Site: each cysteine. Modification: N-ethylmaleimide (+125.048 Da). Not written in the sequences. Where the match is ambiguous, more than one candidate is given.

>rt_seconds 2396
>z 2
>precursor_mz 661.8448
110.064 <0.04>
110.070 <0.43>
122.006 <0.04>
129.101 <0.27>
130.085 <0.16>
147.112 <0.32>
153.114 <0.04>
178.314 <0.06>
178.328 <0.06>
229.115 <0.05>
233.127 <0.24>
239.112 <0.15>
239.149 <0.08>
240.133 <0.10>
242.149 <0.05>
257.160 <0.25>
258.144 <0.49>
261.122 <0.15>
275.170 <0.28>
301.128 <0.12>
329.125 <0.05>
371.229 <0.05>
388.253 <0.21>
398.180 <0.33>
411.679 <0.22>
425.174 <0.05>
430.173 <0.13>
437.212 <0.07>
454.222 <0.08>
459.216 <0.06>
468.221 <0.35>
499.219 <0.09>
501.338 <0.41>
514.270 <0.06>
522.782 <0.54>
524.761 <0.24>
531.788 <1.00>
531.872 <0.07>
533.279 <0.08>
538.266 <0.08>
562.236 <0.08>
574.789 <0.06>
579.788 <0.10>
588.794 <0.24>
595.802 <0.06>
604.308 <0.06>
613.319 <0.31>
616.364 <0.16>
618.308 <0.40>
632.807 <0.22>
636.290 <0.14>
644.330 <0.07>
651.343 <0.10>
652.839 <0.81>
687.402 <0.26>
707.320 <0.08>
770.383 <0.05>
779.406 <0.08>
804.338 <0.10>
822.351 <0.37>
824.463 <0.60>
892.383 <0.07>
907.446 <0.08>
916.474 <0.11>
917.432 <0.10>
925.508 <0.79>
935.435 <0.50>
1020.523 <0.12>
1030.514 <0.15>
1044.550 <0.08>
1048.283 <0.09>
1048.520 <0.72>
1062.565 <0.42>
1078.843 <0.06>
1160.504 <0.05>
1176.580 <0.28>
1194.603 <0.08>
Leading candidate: PYHTHADLLQK
Confidence: confident, 99%
Modified residues: none
Chemical formula: C60H91N17O17
Monoisotopic mass: 1321.6779 Da
Precursor mass error: -2.1 ppm
Intensity explained: 82%
Bond coverage: 10 of 10
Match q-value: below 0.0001
Precursor neutral mass: 1321.675 Da
Cleavage: one end was not made by the enzyme
Residues whose order the peaks leave open: none
Peak identities: 531.79 is y9(2+); 652.84 is precursor-H2O(2+); 925.51 is y8; 1048.52 is b9; 824.46 is y7; 522.78 is y9-H2O(2+); 935.44 is b8; 258.14 is y2-NH3; 110.07 is Imm-H; 1062.57 is y9; 501.34 is y4; 822.35 is b7; 468.22 is b8(2+); 398.18 is b3; 147.11 is y1; 613.32 is y10(2+); 275.17 is y2; 1176.58 is b10; 129.10 is y1-H2O; 687.40 is y6; 257.16 is y2-H2O; 524.76 is b9(2+); 588.79 is b10(2+); 233.13 is a2; 411.68 is b7(2+); 388.25 is y3; 616.36 is y5; 130.09 is y1-NH3; 261.12 is b2; 1030.51 is b9-H2O; 239.11 is internal-HT; 636.29 is b5; 301.13 is internal-YH; 1020.52 is a9; 804.34 is b7-H2O; 579.79 is b10-H2O(2+); 917.43 is b8-H2O; 707.32 is b6; 1044.55 is y9-H2O; 437.21 is internal-HADL; 604.31 is y10-H2O(2+); 459.22 is b8-H2O(2+); 242.15 is internal-LQ; 425.17 is internal-THAD; 371.23 is y3-NH3

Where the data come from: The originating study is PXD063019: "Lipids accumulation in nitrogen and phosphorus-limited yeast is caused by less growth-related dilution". Species in the dataset: Yarrowia lipolytica and Rhodotorula toruloides. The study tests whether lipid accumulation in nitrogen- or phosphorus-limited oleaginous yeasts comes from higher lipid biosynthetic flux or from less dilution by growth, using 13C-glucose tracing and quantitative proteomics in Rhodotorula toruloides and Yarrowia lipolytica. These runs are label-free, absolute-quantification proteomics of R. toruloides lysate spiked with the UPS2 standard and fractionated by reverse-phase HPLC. Experimental condition: strain: IFO0880; material: cells; method: label-free data-dependent acquisition, Orbitrap Fusion Lumos. The proteins had been digested by trypsin. MS/MS fragmentation: HCD.